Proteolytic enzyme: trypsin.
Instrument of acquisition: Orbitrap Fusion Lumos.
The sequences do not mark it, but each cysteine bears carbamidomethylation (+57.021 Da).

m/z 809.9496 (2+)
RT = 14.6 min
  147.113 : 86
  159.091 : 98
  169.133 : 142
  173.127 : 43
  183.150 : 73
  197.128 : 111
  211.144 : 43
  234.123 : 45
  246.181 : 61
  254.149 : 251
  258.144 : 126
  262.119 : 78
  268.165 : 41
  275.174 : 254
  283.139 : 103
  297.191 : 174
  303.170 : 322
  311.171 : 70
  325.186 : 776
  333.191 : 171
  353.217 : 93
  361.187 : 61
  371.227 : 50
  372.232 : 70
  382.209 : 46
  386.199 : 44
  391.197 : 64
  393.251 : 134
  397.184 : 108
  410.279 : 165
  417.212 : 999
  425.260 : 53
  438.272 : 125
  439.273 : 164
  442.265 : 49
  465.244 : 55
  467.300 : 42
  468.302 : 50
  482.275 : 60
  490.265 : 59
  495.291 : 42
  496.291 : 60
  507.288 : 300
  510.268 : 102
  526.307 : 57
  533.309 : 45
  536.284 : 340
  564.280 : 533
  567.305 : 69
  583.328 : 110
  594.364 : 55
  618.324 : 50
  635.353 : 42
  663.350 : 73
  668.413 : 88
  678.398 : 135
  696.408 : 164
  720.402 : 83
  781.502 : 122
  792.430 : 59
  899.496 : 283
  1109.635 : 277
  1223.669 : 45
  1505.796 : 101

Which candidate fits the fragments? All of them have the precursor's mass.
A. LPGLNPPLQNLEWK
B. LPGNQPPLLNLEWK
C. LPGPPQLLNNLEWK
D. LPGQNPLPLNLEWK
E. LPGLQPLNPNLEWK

D, i.e. LPGQNPLPLNLEWK.

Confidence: near certain, 99%
Fragment ions:
899.496  y7
1109.635  y9
333.191  y2
510.268  b5
1505.796  y13
159.091  immonium W
147.113  y1
720.402  b7
183.150  a2
1223.669  y10
211.144  b2
268.165  b3